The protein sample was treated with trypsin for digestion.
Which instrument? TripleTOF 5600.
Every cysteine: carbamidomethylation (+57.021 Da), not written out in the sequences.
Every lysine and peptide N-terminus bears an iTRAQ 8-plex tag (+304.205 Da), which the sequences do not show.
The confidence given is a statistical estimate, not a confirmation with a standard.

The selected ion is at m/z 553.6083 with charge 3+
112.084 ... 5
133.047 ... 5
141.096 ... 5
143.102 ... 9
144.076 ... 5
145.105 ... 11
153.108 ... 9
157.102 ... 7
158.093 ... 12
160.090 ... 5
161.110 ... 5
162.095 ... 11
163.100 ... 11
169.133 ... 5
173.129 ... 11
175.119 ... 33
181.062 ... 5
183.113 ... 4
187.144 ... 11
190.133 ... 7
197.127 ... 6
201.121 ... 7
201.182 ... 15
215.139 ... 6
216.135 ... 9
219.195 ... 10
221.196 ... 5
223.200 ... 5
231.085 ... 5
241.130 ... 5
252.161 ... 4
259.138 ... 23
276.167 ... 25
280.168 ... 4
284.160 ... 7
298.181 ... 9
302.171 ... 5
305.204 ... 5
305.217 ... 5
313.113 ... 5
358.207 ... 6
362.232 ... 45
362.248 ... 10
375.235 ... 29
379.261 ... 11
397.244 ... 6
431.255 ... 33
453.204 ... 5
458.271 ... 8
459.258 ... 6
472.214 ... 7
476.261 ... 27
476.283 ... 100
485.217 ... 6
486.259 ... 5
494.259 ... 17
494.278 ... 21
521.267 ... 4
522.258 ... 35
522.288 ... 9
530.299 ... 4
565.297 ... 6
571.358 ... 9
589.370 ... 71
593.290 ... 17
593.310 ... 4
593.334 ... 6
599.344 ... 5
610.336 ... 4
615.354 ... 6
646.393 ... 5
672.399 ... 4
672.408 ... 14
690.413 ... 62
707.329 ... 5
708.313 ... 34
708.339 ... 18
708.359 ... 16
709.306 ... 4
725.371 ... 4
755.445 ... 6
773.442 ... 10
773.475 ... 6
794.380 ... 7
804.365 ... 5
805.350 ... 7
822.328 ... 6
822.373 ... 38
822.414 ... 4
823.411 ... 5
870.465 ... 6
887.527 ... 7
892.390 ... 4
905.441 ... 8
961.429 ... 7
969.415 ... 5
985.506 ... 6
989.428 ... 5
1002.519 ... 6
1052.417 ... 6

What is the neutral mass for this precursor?
1657.803 Da, i.e. (m/z − 1.00728) × 3.

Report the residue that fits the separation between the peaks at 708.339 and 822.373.
Delta = 114.034; match: asparagine (N) (residue mass 114.043).

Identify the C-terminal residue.
R, arginine.

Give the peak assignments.
y1 175.12 | y2 276.17 | y3 375.24 | y4 476.28 | y5 589.37 | y6 690.41 | b1 362.23 | b2 522.26 | b3 593.31 | b4 708.34 | b5 822.37 | b6 969.42 | y1-17 158.09 | y2-17 259.14 | y3-17 358.21 | y4-18 458.27 | y4-17 459.26 | y5-18 571.36 | y6-18 672.41 | y9-64 1002.52 | b5-18 804.37 | b5-17 805.35 | a2 494.28 | a3 565.30 | a5 794.38 | internal-TL-28 187.14 | internal-TL-18 197.13 | internal-TL 215.14 | internal-TVT-18 284.16 | internal-TVT 302.17

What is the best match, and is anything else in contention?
{"GCADNM[Oxidation]TLTVTR": "99%"}

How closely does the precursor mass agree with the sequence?
Computed m/z 553.6096, giving -2.4 ppm error.

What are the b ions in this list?
b1, b2, b3, b4, b5 and b6.

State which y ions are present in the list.
y1, y2, y3, y4, y5 and y6.

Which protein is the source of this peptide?
PDZ and LIM domain 1 (PDLIM1, A0ABI7XWP8), residues 106 to 117.